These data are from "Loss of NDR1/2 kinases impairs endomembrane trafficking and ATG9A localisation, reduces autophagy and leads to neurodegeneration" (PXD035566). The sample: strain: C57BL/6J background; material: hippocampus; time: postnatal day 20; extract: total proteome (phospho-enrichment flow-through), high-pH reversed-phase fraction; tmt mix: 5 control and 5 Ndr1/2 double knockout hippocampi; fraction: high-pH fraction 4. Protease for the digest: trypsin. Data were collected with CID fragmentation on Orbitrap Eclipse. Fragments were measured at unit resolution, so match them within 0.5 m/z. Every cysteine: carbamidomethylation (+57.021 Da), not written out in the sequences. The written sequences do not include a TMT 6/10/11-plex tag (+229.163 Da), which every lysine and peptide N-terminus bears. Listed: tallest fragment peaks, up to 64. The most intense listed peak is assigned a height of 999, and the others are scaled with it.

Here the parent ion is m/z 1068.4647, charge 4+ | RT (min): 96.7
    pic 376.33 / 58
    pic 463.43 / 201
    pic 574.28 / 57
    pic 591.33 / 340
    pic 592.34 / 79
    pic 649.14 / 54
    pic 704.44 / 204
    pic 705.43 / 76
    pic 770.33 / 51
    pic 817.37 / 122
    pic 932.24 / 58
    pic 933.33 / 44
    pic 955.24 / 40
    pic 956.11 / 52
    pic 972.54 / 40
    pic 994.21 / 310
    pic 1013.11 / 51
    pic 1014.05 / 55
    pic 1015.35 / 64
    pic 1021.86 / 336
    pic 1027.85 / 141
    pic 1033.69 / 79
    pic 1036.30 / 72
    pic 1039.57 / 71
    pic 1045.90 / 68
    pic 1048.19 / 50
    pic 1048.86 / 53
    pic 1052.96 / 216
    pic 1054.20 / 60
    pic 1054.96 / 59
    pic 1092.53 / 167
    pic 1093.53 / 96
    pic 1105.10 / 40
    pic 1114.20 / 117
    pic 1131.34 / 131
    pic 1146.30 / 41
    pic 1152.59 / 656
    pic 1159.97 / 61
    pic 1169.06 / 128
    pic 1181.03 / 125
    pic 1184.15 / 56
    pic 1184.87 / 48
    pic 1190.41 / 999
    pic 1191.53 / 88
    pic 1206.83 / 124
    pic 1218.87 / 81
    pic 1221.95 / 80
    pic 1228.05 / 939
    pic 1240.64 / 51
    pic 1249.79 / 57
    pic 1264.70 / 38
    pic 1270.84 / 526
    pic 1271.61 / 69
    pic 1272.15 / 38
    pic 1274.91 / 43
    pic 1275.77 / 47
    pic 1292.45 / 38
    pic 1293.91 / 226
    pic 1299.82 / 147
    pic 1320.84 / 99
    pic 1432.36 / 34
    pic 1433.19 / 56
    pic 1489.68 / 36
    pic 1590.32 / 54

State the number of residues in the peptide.
Residue count: 31.

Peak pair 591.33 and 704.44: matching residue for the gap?
Peak-to-peak difference 113.11; matches leucine or isoleucine (L/I), residue mass 113.08.

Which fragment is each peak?
y1 +K at 376.33 | y2 +S at 463.43 | y3 +Q at 591.33 | y4 +I at 704.44 | y5 +L at 817.37 | y7 +CD at 1092.53 | y18++ at 1228.05 | b4 at 770.33 | b17++ at 1159.97 | b22+++ at 994.21 | b23+++ +T at 1027.85 | b24++ +V at 1590.32 | b25+++ +C at 1114.20 | b26+++ +D at 1152.59 | y3-NH3 at 574.28 | y3 isotope at 592.34 | y4 isotope at 705.43 | y7 isotope at 1093.53

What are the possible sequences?
#1 YGCCPM[Oxidation]PNAICCSDHLHCCPQDTVCDLIQSK: secure, 99%

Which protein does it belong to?
Progranulin (Grn, P28798), residues 228 to 258.

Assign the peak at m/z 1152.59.
For m/z 1152.59, the assignment is b26+++: the first 26 residues (YGCCPMPNAICCSDHLHCCPQDTVCD), charge 3+.

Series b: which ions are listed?
b4, b17, b22, b23, b24, b25 and b26.